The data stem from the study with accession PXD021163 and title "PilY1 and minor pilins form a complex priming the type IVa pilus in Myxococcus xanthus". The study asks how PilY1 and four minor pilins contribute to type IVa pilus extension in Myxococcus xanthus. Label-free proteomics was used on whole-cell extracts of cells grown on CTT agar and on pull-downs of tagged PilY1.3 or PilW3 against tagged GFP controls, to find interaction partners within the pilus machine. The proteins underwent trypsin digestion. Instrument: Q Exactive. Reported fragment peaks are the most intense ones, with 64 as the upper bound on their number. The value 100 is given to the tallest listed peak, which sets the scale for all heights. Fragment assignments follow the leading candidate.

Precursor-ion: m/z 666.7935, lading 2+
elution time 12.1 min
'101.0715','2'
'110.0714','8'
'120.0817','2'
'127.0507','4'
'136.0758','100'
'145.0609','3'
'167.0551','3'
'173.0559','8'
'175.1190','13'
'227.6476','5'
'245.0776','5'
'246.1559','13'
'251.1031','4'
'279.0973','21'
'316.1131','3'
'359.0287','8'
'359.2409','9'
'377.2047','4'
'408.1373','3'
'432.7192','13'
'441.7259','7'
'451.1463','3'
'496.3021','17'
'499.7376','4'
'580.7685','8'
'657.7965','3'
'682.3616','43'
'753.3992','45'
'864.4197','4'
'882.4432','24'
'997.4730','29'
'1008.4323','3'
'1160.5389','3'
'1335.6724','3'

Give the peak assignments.
ion	m/z
immonium Y	136.0758
y7	753.3992
y6	682.3616
y9	997.4730
y8	882.4432
int. DY	279.0973
y4	496.3021
y2	246.1559
y1	175.1190
y8-H2O++	432.7192
y3	359.2409
immonium H	110.0714
b2	173.0559
y10++	580.7685
y8++	441.7259
int. DE	245.0776
int. DY-CO	251.1031
y7++	377.2047
a2	145.0609
parent-H2O++	657.7965
y10	1160.5389
b4	451.1463
int. DEA	316.1131
int. YDE	408.1373

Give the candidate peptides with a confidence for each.
GDYDEAGEHLAR, 99%

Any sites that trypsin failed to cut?
None present.

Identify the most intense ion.
The ion at m/z 136.0758 is immonium Y, corresponding to the immonium ion of tyrosine.

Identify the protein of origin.
Tetratricopeptide repeat protein (MXAN_2465, Q1D9I8), residues 140 to 151.